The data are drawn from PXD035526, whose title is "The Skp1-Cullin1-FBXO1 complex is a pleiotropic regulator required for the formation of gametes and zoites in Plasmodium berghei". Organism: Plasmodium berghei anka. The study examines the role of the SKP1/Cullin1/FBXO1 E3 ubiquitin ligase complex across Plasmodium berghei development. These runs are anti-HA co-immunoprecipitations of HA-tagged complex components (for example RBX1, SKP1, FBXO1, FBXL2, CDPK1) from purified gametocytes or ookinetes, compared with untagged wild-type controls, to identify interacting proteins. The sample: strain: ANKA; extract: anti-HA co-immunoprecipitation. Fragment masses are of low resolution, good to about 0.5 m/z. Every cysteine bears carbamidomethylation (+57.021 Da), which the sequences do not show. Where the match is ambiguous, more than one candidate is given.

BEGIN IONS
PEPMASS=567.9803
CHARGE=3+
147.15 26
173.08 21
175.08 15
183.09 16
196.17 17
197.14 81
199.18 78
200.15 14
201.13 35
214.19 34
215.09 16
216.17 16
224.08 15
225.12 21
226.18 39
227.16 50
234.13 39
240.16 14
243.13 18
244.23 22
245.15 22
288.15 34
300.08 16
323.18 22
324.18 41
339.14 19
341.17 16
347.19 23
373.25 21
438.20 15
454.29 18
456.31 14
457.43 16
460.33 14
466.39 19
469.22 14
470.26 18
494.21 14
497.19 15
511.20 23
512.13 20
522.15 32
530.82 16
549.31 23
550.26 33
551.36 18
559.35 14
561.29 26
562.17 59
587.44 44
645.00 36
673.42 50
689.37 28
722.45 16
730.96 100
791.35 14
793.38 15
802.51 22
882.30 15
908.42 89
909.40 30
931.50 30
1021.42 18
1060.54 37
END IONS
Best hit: QLN[+0.9840]GDIEELKTILSK (confidence 95%) or Q[+0.9840]LNGDIEELKTILSK (confidence 5%)
PTMs: deamidation on N3; Molecular formula: C74H128N18O27; Backbone bonds with an ion: 13 of 14; Neutral mass: 1700.919 Da
Assignments for the leading candidate: y1 at 147.15; a2 at 214.19; b2-H2O at 224.08; y2 at 234.13; b3-H2O at 339.14; y3 at 347.19; y4 at 460.33; y8++ at 466.39; b5-H2O at 511.20; y9++ at 530.82; y5 at 561.29; precursor-H2O+++ at 562.17; y10++ at 587.44; y11++ at 645.00; y12++ at 673.42; y6 at 689.37; y13++ at 730.96; y7 at 802.51; b8-H2O at 882.30; y8 at 931.50; y9 at 1060.54